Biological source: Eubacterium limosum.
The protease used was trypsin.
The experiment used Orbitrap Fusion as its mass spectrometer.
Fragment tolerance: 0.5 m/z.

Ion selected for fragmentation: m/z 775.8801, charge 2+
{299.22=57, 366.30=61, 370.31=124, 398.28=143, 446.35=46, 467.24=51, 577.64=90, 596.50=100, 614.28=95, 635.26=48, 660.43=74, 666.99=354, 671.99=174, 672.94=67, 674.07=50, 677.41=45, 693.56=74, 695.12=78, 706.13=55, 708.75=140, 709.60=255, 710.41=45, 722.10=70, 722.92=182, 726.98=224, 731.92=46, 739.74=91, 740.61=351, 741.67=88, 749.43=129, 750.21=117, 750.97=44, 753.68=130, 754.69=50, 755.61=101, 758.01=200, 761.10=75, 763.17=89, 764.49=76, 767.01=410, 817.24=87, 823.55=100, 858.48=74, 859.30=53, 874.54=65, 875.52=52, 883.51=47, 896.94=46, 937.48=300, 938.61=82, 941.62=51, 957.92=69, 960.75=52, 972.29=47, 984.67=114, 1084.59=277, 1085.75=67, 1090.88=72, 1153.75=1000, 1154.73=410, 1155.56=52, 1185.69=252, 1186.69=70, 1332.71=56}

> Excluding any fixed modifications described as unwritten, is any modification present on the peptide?
The answer is no.

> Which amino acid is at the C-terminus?
Lysine, i.e. K.

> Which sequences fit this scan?
FAFTFNYDVEGLK (near certain, 99%)

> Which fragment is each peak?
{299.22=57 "y3-H2O", 366.30=61 "b3", 370.31=124 "none", 398.28=143 "none", 446.35=46 "y4", 467.24=51 "b4", 577.64=90 "none", 596.50=100 "b5-H2O", 614.28=95 "b5", 635.26=48 "none", 660.43=74 "y6", 666.99=354 "y11++", 671.99=174 "none", 672.94=67 "none", 674.07=50 "none", 677.41=45 "none", 693.56=74 "none", 695.12=78 "none", 706.13=55 "none", 708.75=140 "none", 709.60=255 "none", 710.41=45 "none", 722.10=70 "none", 722.92=182 "none", 726.98=224 "none", 731.92=46 "none", 739.74=91 "none", 740.61=351 "none", 741.67=88 "none", 749.43=129 "none", 750.21=117 "none", 750.97=44 "none", 753.68=130 "none", 754.69=50 "none", 755.61=101 "none", 758.01=200 "none", 761.10=75 "none", 763.17=89 "none", 764.49=76 "none", 767.01=410 "precursor-H2O++", 817.24=87 "none", 823.55=100 "y7", 858.48=74 "none", 859.30=53 "none", 874.54=65 "b7-NH3", 875.52=52 "none", 883.51=47 "none", 896.94=46 "none", 937.48=300 "y8", 938.61=82 "y8 M+1", 941.62=51 "none", 957.92=69 "none", 960.75=52 "none", 972.29=47 "none", 984.67=114 "none", 1084.59=277 "y9", 1085.75=67 "y9 M+1", 1090.88=72 "none", 1153.75=1000 "none", 1154.73=410 "none", 1155.56=52 "none", 1185.69=252 "y10", 1186.69=70 "y10 M+1", 1332.71=56 "y11"}

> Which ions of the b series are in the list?
b3, b4 and b5.

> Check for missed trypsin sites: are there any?
No.

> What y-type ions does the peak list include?
y4, y6, y7, y8, y9, y10 and y11.